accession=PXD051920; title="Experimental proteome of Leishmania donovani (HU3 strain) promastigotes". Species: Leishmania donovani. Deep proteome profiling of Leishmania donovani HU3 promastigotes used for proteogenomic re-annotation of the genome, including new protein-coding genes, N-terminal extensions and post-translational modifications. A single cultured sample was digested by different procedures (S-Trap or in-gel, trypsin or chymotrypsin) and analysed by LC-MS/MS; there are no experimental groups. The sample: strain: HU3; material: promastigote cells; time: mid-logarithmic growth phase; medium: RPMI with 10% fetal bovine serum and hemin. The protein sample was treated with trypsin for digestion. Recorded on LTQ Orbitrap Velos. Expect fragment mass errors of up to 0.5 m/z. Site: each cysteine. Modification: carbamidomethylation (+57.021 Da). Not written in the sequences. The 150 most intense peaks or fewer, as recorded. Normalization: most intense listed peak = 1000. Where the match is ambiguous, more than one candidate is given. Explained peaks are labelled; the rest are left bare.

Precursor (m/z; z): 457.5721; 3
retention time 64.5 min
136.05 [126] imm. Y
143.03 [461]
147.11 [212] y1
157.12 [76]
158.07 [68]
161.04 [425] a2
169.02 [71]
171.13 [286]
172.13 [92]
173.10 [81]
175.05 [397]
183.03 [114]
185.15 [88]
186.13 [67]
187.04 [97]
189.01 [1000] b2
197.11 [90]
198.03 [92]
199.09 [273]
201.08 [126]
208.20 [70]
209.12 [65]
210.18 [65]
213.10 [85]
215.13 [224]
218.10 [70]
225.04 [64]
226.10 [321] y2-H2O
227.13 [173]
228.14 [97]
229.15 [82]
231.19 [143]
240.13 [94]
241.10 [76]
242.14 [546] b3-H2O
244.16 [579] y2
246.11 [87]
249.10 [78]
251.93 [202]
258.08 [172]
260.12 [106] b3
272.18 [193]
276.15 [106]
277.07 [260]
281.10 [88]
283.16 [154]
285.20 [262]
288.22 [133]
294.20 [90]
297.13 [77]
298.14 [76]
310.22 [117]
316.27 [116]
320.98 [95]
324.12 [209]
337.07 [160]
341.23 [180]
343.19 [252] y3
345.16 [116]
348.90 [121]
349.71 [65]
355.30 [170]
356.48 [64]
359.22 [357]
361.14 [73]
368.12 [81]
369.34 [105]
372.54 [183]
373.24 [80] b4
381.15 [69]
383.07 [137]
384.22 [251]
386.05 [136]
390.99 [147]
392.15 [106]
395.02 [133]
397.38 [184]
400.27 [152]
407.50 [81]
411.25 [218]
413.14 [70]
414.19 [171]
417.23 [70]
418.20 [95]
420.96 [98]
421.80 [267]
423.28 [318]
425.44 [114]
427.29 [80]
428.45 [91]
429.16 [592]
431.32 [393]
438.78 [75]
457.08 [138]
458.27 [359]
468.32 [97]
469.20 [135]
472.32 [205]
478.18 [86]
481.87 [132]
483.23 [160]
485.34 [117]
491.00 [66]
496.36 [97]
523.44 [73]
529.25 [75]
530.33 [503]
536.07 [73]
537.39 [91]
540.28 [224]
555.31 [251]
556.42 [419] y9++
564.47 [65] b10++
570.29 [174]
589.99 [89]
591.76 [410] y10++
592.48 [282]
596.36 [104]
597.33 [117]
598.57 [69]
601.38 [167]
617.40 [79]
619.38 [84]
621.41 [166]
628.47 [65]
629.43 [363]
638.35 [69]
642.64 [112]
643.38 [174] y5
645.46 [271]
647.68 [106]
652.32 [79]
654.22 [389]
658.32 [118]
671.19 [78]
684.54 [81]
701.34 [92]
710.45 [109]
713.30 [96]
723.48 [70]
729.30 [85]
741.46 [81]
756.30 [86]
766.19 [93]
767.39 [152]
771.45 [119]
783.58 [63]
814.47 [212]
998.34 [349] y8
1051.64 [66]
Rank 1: STAISMHYHVPK
Match probability: 99%
Monoisotopic mass: 1369.6813 Da; Precursor mass error: +9.6 ppm; Intensity explained: 21%; Bonds covered: 7 of 11; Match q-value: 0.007; Measured neutral mass: 1369.694 Da; Residues the ladder does not order: S1-T2, S5-H7, Y8-H9